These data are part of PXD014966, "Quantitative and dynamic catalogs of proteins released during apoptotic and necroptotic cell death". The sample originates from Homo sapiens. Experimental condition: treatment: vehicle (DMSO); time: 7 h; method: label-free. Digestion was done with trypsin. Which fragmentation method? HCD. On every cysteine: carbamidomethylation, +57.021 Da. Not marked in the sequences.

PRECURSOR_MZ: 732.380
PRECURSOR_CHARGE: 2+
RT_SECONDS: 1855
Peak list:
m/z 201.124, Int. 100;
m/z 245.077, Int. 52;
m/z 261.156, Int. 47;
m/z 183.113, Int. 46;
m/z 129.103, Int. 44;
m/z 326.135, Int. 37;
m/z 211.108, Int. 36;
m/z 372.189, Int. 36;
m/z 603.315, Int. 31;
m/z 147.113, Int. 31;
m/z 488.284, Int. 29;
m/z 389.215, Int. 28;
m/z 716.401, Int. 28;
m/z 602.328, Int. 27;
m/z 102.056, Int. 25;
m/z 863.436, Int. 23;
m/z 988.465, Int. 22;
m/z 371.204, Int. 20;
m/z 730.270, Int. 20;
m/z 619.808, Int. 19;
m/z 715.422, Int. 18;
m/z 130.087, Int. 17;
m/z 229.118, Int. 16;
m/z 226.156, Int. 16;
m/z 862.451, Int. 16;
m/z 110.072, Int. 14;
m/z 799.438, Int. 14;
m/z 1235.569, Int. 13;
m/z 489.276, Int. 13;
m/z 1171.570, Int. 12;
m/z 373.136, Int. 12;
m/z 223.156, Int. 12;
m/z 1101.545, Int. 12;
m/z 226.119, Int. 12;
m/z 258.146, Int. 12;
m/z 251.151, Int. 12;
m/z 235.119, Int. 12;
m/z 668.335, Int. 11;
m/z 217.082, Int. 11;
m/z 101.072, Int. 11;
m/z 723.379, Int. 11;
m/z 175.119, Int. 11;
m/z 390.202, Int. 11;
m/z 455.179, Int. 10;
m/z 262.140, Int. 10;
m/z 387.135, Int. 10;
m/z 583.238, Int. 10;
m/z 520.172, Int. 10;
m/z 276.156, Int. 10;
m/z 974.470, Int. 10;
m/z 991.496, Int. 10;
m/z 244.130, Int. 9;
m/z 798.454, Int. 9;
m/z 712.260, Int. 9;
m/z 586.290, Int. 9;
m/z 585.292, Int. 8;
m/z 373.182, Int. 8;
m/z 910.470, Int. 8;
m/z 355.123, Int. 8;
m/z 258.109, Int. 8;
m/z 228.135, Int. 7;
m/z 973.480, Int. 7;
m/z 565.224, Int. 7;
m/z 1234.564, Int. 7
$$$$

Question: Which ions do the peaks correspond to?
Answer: 102.056 [imm. E], 110.072 [imm. H], 129.103 [y1-H2O], 130.087 [y1-NH3], 147.113 [y1], 226.156 [b2], 258.146 [y2-H2O], 276.156 [y2], 586.290 [b10-NH3(2+)], 619.808 [y10(2+)], 668.335 [y11(2+)], 723.379 [prec-H2O(2+)], 988.465 [y8], 1101.545 [y9]

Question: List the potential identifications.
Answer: KPHIYYGSLEEK - near certain, 99%
Likely co-fragmented peptide: EVDEQM[Oxidation]LNVQNK [z=2] - 229.118 [b2], 261.156 [y2], 389.215 [y3], 488.284 [y4], 602.328 [y5], 862.451 [y7]